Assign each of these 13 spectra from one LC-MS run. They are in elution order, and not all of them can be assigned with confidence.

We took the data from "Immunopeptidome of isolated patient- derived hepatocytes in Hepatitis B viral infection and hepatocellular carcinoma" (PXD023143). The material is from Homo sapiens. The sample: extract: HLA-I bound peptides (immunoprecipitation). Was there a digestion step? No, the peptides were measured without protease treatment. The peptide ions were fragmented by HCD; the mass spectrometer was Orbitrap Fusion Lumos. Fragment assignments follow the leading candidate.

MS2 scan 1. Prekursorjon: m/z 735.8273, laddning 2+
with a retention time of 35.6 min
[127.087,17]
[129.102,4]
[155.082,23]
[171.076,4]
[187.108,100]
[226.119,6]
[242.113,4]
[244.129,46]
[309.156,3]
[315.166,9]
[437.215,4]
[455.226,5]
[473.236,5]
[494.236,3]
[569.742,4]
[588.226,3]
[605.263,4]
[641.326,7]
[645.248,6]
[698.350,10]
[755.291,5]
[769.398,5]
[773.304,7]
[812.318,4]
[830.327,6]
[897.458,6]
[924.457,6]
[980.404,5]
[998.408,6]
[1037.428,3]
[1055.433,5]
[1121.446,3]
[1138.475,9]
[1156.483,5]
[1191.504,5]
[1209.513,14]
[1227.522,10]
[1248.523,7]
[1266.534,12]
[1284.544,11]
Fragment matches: -
Suggested sequence: unknown
Neutral mass: 1469.640 Da

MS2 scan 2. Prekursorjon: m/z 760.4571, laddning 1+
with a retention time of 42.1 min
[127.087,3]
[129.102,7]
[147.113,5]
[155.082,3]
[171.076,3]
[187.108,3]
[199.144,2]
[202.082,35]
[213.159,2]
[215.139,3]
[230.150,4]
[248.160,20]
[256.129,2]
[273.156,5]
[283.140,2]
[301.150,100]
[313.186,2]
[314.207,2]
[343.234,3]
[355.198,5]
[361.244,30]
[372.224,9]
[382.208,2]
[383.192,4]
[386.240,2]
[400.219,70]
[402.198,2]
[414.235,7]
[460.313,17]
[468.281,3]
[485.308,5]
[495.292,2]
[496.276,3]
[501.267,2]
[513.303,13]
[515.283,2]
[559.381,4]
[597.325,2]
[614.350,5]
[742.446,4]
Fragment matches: 147.113 y(1), 248.160 y(2), 361.244 y(3), 460.313 y(4), 559.381 y(5), 202.082 b(2), 301.150 b(3), 400.219 b(4), 513.303 b(5), 614.350 b(6), 129.102 y(1)-H2O, 230.150 y(2)-H2O, 343.234 y(3)-H2O, 382.208 b(4)-H2O, 383.192 b(4)-NH3, 495.292 b(5)-H2O, 496.276 b(5)-NH3, 597.325 b(6)-NH3, 273.156 a(3), 372.224 a(4), 485.308 a(5), 742.446 precursor-H2O, 199.144 int VV, 213.159 int VI, 215.139 int IT, 313.186 int NVV, 314.207 int VIT
Suggested sequence: SNVVITK (0.90)
Modifications: none; Mass error: +1.0 ppm; Explained intensity: 90%; Cleavages seen: 5 of 6; Neutral mass: 759.450 Da

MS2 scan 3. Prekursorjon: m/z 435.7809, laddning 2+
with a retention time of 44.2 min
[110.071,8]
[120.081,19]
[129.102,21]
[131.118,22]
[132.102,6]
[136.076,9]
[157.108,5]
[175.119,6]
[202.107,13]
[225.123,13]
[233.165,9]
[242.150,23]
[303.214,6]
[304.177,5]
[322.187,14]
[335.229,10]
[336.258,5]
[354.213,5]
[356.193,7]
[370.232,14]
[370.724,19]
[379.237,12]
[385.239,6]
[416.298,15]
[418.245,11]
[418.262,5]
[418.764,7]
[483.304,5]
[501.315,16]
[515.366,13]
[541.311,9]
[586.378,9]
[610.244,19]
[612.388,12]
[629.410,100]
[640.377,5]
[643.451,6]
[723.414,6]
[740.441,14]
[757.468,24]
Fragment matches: -
Suggested sequence: no confident match
Neutral mass: 869.547 Da

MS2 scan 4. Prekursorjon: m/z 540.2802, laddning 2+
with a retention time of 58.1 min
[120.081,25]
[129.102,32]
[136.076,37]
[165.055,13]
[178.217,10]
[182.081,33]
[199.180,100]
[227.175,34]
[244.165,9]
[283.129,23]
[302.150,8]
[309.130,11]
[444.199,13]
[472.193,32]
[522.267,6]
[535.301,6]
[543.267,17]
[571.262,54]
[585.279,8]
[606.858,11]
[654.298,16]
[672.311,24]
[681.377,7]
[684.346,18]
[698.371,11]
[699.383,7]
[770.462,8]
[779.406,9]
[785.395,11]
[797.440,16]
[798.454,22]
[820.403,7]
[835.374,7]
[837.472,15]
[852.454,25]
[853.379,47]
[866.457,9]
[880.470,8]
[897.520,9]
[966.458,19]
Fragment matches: 182.081 y(1), 283.129 y(2), 853.379 y(8), 966.458 y(9), 227.175 b(2), 535.301 b(6), 698.371 b(7), 797.440 b(8), 835.374 y(8)-H2O, 779.406 b(8)-H2O, 880.470 b(9)-H2O, 199.180 a(2), 309.130 int GGGH, 136.076 Imm-Y
Suggested sequence: ILGGGHYVTY (0.98)
Modifications: none; Mass error: +1.0 ppm; Explained intensity: 47%; Cleavages seen: 6 of 9; Neutral mass: 1078.546 Da

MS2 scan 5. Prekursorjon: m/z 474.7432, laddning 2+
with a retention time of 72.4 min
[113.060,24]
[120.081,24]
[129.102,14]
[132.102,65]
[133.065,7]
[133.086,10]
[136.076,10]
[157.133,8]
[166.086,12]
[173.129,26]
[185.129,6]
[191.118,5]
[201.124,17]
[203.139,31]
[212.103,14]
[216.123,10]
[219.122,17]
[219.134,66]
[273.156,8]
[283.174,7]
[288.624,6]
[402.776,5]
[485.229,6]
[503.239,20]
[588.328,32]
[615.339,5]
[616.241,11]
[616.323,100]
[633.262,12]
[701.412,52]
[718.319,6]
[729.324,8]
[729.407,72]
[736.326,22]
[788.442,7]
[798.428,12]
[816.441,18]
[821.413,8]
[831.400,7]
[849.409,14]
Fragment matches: 132.102 y(1), 203.139 y(2), 615.339 y(6), 633.262 b(6), 185.129 y(2)-H2O, 616.241 b(6)-NH3, 729.324 b(7)-NH3, 191.118 a(2), 120.081 Imm-F
Suggested sequence: FADNQGLAL (0.90)
Modifications: none; Mass error: +0.6 ppm; Explained intensity: 21%; Cleavages seen: 4 of 8; Neutral mass: 947.472 Da

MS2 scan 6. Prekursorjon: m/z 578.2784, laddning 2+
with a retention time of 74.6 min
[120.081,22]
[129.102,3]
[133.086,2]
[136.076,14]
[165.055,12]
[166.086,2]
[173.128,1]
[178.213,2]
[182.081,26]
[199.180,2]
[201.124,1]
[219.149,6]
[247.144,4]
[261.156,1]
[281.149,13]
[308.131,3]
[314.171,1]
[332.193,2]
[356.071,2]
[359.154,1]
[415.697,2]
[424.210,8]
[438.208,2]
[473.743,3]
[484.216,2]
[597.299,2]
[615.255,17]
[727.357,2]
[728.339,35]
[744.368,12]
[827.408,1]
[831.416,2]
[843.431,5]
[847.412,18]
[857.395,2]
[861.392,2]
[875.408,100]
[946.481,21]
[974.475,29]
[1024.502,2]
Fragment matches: 182.081 y(1), 281.149 y(2), 1024.502 y(8), 615.255 b(5), 308.131 b(5) 2+, 728.339 b(6), 875.408 b(7), 438.208 b(7) 2+, 974.475 b(8), 857.395 b(7)-H2O, 847.412 a(7), 946.481 a(8), 219.149 int FV-CO, 247.144 int FV, 484.216 int PRDD, 597.299 int PRDDI, 744.368 int PRDDIF, 120.081 Imm-F, 136.076 Imm-Y
Suggested sequence: MPRDDIFVY (0.90)
Modifications: none; Mass error: -0.7 ppm; Explained intensity: 85%; Cleavages seen: 5 of 8; Neutral mass: 1154.542 Da

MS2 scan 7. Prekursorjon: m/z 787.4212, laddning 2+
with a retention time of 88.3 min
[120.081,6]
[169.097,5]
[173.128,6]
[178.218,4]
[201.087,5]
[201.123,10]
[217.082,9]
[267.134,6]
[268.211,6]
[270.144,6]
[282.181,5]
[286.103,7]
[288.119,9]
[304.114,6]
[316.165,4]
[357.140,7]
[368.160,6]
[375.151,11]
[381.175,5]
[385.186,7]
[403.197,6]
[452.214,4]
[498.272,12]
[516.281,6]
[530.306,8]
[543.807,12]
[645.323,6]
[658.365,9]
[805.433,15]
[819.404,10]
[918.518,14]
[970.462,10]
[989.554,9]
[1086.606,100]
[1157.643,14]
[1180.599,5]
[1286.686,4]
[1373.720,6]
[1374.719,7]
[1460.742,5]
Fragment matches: -
Suggested sequence: unknown
Neutral mass: 1572.828 Da

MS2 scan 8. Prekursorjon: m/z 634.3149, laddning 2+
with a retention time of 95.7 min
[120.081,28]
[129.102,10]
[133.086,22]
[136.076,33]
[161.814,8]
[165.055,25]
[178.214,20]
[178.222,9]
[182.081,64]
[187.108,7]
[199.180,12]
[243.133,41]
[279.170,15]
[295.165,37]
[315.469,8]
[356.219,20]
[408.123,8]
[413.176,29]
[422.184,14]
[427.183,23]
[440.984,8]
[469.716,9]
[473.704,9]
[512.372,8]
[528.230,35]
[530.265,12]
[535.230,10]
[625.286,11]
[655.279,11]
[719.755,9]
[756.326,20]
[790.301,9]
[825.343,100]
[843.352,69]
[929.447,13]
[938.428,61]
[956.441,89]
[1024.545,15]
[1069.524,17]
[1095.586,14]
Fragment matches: -
Suggested sequence: no reliable match
Neutral mass: 1266.615 Da

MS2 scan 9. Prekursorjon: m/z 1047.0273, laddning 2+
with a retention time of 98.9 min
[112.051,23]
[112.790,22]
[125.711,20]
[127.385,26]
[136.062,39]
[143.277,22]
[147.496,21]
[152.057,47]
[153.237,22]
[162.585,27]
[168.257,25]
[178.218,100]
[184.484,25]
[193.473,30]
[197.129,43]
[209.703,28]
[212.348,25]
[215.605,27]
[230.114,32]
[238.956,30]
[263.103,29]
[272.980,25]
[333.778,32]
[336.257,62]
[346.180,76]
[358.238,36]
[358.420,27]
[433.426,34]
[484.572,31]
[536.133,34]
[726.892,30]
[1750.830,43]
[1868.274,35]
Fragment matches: -
Suggested sequence: no peptide assigned
Neutral mass: 2092.040 Da

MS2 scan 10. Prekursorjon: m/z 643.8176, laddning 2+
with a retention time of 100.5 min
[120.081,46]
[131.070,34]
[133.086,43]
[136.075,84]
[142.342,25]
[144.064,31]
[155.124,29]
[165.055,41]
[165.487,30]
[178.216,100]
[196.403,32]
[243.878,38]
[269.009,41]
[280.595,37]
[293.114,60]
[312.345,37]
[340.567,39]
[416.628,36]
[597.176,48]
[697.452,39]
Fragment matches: -
Suggested sequence: unknown
Neutral mass: 1285.621 Da

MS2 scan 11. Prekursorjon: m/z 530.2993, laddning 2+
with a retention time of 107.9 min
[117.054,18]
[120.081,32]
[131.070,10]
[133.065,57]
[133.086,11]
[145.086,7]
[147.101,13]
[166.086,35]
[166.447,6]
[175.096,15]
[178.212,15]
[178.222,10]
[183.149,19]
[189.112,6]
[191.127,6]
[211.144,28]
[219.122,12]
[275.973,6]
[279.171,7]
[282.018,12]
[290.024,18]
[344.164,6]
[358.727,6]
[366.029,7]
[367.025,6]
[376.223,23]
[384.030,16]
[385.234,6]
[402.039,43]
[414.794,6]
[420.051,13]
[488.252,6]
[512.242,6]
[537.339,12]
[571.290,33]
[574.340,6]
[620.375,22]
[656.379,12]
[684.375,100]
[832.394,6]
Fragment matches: 166.086 y(1), 279.171 y(2), 376.223 y(3), 344.164 b(3), 571.290 b(6), 684.375 b(7), 620.375 b(7)-CH4SO, 656.379 a(7), 537.339 int PVGGLL, 120.081 Imm-F
Suggested sequence: M[+15.9949]PVGGLLPLF (0.80); GIPM[+15.9949]VGIPLF (0.15)
Neutral mass: 1058.584 Da

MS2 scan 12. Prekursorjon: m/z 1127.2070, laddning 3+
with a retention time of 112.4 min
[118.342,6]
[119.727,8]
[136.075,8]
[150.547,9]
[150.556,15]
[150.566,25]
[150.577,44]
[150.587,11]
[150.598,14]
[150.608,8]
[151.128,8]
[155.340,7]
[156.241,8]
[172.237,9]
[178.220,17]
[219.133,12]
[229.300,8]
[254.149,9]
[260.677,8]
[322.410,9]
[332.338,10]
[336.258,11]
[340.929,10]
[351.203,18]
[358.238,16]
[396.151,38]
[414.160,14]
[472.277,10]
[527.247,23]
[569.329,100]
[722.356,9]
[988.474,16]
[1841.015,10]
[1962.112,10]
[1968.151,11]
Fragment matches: -
Suggested sequence: no confident match
Neutral mass: 3378.599 Da

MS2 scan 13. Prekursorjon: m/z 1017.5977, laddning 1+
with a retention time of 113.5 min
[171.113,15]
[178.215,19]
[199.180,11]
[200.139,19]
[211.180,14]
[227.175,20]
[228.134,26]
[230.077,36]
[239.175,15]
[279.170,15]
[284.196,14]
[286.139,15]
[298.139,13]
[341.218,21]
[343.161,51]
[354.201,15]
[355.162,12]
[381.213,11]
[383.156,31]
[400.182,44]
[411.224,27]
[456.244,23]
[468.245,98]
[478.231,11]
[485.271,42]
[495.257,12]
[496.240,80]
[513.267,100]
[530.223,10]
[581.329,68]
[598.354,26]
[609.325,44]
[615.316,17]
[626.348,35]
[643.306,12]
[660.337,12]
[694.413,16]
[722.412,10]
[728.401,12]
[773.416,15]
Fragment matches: 279.170 y(2), 171.113 b(2), 286.139 b(3), 400.182 b(4), 513.267 b(5), 626.348 b(6), 383.156 b(4)-NH3, 495.257 b(5)-H2O, 496.240 b(5)-NH3, 609.325 b(6)-NH3, 722.412 b(7)-NH3, 485.271 a(5), 598.354 a(6), 341.218 int NII, 343.161 int LDN, 456.244 int LDNI
Suggested sequence: GLDNIILFL (0.95)
Modifications: none; Mass error: -0.2 ppm; Explained intensity: 52%; Cleavages seen: 6 of 8; Neutral mass: 1016.590 Da